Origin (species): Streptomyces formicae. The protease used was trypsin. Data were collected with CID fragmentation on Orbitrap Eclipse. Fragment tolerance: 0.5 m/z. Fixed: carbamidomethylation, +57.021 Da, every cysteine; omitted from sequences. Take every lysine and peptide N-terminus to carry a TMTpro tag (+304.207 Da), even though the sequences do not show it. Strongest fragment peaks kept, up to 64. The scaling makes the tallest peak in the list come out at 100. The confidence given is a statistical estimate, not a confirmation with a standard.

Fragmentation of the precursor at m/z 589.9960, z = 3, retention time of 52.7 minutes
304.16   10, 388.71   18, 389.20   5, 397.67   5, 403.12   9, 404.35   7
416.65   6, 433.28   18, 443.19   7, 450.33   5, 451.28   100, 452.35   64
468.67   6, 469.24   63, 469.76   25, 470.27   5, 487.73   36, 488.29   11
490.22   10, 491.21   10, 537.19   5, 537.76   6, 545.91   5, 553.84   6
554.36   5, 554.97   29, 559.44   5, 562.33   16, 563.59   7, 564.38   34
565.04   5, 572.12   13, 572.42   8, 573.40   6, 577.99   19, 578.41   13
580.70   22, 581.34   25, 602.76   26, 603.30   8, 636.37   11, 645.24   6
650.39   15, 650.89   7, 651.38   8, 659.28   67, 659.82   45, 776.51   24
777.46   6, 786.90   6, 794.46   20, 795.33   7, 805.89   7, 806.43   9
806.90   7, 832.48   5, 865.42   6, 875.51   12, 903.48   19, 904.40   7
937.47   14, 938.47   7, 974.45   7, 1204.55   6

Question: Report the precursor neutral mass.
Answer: A neutral mass of 1766.966 Da follows from (m/z − 1.00728) × 3.

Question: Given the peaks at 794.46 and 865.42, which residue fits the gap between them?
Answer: Gap 70.96: alanine (A), residue mass 71.04.

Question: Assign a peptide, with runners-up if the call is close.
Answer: AINDNAADDIK [99%]

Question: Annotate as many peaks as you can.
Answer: 416.65 -> b5++, 433.28 -> y5++ or y1-H2O, 443.19 -> b6-H2O++, 451.28 -> y1, 469.24 -> y6++, 487.73 -> b7++, 564.38 -> y2, 602.76 -> b9++, 603.30 -> b3, 650.39 -> b10-H2O++, 659.28 -> b10++, 776.51 -> y4-H2O, 794.46 -> y4, 795.33 -> y4 M+1, 832.48 -> b5, 865.42 -> y5, 903.48 -> b6, 904.40 -> b6 M+1, 974.45 -> b7, 1204.55 -> b9

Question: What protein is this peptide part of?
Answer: Malate dehydrogenase (mdh, A0A291QDZ5), residues 116 to 126.

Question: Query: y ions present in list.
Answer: y1, y2, y4, y5 and y6.